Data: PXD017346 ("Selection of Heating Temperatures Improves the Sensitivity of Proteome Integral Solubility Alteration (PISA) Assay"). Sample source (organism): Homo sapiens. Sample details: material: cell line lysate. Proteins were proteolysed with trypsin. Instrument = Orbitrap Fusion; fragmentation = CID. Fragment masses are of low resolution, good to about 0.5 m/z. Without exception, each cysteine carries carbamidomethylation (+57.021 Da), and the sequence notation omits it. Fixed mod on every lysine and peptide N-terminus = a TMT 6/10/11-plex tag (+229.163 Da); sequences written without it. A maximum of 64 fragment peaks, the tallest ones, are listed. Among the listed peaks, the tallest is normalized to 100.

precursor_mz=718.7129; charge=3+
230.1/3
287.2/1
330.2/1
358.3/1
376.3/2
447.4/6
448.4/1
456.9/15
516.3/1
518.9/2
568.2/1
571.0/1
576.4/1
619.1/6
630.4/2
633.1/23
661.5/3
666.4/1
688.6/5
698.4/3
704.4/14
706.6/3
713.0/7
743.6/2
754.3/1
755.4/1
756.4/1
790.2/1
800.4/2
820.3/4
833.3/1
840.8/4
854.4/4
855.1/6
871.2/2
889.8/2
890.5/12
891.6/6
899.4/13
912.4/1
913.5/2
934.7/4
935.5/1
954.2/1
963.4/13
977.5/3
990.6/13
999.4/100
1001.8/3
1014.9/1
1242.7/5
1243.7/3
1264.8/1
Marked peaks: none made
Putative peptide: none found
Neutral mass: 2153.117 Da